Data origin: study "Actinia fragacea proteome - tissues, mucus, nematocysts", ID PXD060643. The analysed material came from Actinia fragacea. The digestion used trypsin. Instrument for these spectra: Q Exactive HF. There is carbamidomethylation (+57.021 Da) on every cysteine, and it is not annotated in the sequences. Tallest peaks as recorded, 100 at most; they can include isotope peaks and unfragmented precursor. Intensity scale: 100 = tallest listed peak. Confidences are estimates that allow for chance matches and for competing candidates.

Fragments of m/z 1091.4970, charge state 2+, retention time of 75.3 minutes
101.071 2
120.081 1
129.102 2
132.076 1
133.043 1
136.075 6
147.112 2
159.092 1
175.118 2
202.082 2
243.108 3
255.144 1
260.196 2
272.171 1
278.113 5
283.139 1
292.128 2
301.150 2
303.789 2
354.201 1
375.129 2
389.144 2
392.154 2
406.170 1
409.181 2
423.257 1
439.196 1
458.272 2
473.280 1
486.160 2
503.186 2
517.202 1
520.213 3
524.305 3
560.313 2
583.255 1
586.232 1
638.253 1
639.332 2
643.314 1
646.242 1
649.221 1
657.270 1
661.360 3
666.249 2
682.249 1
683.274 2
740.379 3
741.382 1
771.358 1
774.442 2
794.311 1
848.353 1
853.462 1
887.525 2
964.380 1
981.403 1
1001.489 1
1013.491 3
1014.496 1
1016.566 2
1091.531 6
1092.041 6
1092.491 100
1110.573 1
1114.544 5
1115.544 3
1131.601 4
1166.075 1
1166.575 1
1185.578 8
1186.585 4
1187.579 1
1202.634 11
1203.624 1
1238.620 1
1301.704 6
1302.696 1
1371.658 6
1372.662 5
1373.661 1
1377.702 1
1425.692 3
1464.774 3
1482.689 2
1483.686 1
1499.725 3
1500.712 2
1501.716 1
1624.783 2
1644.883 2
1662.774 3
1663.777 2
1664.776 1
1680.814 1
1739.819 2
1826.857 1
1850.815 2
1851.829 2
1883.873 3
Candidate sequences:
* YNNQYQWATCLTDTYIK 0.99
Elemental formula: C98H140N24O31S | Bond coverage: 15 of 16 | From protein: Uncharacterized protein LOC116303355 (LOC116303355, A0A6P8IQR0) | Residues: 35-51 | Neutral mass: 2180.979 Da | Residues whose order the peaks leave open: Y1-N2
Peaks accounted for: 101.07 (imm. Q), 129.10 (y1-H2O), 133.04 (imm. C(cam)), 136.08 (imm. Y), 147.11 (y1), 159.09 (imm. W), 260.20 (y2), 278.11 (b2), 375.13 (b3-NH3), 392.15 (b3), 406.17 (internal NQY), 423.26 (y3), 503.19 (b4-NH3), 520.21 (b4), 524.31 (y4), 639.33 (y5), 666.25 (b5-NH3), 683.27 (b5), 740.38 (y6), 741.38 (y6 13C), 794.31 (b6-NH3), 853.46 (y7), 1013.49 (y8), 1014.50 (y8 13C), 1114.54 (y9), 1115.54 (y9 13C), 1185.58 (y10), 1186.59 (y10 13C), 1187.58 (y10 13C2), 1371.66 (y11), 1372.66 (y11 13C), 1373.66 (y11 13C2), 1482.69 (y12-NH3), 1483.69 (y12-NH3 13C), 1499.73 (y12), 1662.77 (y13), 1663.78 (y13 13C), 1664.78 (y13 13C2)